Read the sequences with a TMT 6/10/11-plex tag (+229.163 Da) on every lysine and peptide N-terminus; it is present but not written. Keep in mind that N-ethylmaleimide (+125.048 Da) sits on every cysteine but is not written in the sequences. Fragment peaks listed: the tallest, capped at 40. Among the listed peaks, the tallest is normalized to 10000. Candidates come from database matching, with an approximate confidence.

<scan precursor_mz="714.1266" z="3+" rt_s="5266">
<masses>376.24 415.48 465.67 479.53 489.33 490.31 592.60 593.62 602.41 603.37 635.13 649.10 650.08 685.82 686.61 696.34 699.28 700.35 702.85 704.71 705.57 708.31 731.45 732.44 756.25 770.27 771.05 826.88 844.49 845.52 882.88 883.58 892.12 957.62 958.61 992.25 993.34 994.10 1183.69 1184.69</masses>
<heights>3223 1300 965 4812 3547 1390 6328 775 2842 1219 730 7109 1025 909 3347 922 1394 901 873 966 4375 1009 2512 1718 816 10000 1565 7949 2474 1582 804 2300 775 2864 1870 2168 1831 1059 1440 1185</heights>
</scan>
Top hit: EKIQPEILELIK - almost certain
Precursor neutral mass: 2139.358 Da
Order taken from the database: E1-I3, Q4-I7
Annotation: b9^2 = 770.27, b10^2 = 826.88, b7^2 = 649.10, y8^2 or b6^2 = 592.60, y6^2 or b4^2 = 479.53, b8^2 = 705.57, y2 = 489.33, y1 = 376.24, b4 or y6 = 957.62, y3 = 602.41, y4 = 731.45, y5 = 844.49, y5 isotope = 845.52, y8 or b6 = 1183.69, y2 isotope = 490.31, b3^2 = 415.48, y3 isotope = 603.37, p-H2O^3 = 708.31

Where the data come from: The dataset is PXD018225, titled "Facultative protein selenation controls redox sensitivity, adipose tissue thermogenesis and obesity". Organism: Mus musculus. Proteins were subjected to digestion with trypsin. Spectra from LTQ Orbitrap Velos, fragmentation method CID. Fragment masses are of low resolution, good to about 0.5 m/z.